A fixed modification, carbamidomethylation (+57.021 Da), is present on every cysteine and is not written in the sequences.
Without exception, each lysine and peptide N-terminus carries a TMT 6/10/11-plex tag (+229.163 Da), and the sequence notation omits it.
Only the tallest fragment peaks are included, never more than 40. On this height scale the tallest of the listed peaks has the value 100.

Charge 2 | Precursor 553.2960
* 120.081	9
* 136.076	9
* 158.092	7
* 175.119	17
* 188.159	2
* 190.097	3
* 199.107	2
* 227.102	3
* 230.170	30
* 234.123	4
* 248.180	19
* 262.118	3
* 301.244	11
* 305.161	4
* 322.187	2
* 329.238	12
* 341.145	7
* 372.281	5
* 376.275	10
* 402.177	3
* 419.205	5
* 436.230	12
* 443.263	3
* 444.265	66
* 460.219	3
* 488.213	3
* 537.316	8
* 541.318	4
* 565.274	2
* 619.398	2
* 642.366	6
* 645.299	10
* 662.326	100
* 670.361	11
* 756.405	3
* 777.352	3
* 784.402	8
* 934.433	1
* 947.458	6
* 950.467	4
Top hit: VDPENFR
ID confidence: 0.99
Modified residues: only the fixed ones
Formula: C46[13C]4H77N12[15N]O15
Calculated mass: 1104.5767 Da
Precursor error: +0.7 ppm
Intensity explained: 82%
Peptide ends: one end was not made by the enzyme
Order not shown by the fragments: none
Assignments: [(175.12, "y1"), (322.19, "y2"), (436.23, "y3"), (565.27, "y4"), (662.33, "y5"), (777.35, "y6"), (329.24, "b1"), (444.27, "b2"), (541.32, "b3"), (670.36, "b4"), (784.40, "b5"), (158.09, "y1-NH3"), (305.16, "y2-NH3"), (419.21, "y3-NH3"), (645.30, "y5-NH3"), (301.24, "a1"), (642.37, "a4"), (756.41, "a5"), (199.11, "internal-PE-CO"), (227.10, "internal-PE"), (234.12, "internal-NF-CO"), (262.12, "internal-NF"), (341.15, "internal-PEN"), (488.21, "internal-PENF"), (120.08, "F immonium"), (230.17, "tag ion")]

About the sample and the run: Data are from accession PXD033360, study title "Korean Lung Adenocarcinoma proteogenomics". The sample under study is from Homo sapiens. Experimental condition: material: lung tissue; clinical group: never-smoker lung adenocarcinoma without EGFR or ALK alteration; extract: tryptic peptides, high-pH reversed-phase fraction, global proteome; fraction: 5. The protease used was trypsin. Fragmentation: HCD; instrument: Q Exactive.